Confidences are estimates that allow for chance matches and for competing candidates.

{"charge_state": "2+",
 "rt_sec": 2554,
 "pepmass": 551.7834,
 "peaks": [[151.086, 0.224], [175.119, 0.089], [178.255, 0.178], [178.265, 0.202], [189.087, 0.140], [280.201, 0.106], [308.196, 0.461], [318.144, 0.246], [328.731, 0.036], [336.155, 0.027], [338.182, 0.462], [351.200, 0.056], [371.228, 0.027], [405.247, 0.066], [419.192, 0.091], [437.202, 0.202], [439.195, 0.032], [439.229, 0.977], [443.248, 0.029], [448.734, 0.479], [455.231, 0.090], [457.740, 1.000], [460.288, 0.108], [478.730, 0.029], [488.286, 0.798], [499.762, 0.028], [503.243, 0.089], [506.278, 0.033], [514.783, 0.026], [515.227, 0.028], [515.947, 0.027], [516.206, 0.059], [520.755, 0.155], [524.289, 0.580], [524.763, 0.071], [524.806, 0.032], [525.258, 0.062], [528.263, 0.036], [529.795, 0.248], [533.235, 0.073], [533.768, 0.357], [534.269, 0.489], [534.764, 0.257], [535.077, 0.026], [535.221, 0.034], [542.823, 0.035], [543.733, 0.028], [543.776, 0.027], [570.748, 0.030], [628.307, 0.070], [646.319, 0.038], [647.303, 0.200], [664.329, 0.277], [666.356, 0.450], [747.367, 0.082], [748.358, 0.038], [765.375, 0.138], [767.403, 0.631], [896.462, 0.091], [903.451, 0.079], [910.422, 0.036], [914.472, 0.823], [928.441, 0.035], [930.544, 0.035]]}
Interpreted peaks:
ion	m/z
y1	175.119
b2	189.087
b3-H2O	318.144
b3	336.155
y2	338.182
b4-H2O	419.192
b4	437.202
y3	439.229
y7-H2O^2	448.734
y7^2	457.740
b5-H2O	533.235
b6-H2O	646.319
b6-NH3	647.303
b6	664.329
y5	666.356
b7-H2O	747.367
b7-NH3	748.358
b7	765.375
y6	767.403
y7-H2O	896.462
b8-H2O	910.422
y7	914.472
b8	928.441
Best candidate: STFTNITYR
Confidence in the match: 90%
Formula: C49H75N13O16
Calculated mass: 1101.5455 Da
Share of listed intensity explained: 55%
Backbone bonds with an ion: 6 of 8
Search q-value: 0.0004
From protein: Integrin beta-3 (ITGB3, P05106)
Position in protein: 778-786

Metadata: Origin (species): Homo sapiens. Sample conditions: material: brain tumor tissue; clinical group: medulloblastoma; extract: HLA class I immunoprecipitation (W6/32). Sample preparation did not include digestion with a protease. Fragmentation was carried out by CID, with Orbitrap Fusion Lumos as the instrument.